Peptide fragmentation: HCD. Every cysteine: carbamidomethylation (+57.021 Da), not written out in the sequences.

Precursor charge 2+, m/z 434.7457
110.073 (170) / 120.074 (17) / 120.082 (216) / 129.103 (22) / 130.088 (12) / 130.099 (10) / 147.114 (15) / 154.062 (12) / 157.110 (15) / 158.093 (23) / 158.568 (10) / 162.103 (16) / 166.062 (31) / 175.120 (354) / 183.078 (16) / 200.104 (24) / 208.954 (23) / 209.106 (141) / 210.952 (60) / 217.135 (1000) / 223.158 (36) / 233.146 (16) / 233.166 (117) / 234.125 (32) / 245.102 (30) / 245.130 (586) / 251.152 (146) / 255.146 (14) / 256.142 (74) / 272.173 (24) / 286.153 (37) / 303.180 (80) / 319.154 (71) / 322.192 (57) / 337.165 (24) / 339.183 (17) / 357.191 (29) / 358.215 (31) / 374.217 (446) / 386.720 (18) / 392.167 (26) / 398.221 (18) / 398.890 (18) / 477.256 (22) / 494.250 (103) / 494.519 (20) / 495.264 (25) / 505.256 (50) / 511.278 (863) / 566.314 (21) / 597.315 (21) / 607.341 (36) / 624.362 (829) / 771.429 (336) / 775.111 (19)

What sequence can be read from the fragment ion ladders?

Precursor m/z 434.7457, charge 2+, neutral mass 867.477 Da.

y ladder as read from the C-terminus, with water plus a proton (19.018) as the base:
y1 175.120: +156.102 = R
y2 303.180: +128.060 = Q
y3 374.217: +71.037 = A
y4 511.278: +137.061 = H
y5 624.362: +113.084 = L/I
y6 771.429: +147.067 = F
The whole peptide (MH+) lies 97.06 above the last y ion, matching P

b ladder, starting at 1.007 for a proton, read from the N-terminus:
b2 245.130: +244.123 = tentatively F + P, or L/I + M, order unknown
b3 358.215: +113.085 = L/I
b5 566.314: +208.099 = tentatively A + H, order unknown
From the final b ion to the full peptide (MH+, water subtracted): 284.16 = tentatively Q + R, order unknown

Calculated mass 867.472 Da; matched peptide PFLHAQR. Caveat: nothing in these steps tells L from I.

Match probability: 99%
Ions assigned:
- 110.073: imm. H
- 120.082: imm. F
- 157.110: y1-H2O
- 158.093: y1-NH3
- 175.120: y1
- 200.104: int AQ
- 209.106: int HA
- 217.135: a2
- 223.158: int LH-CO
- 245.130: b2
- 251.152: int LH
- 256.142: y4²⁺
- 286.153: y2-NH3
- 303.180: y2
- 322.192: int LHA
- 337.165: int HAQ
- 357.191: y3-NH3
- 358.215: b3
- 374.217: y3
- 398.221: int FLH
- 494.250: y4-NH3
- 511.278: y4
- 566.314: b5
- 607.341: y5-NH3
- 624.362: y5
- 771.429: y6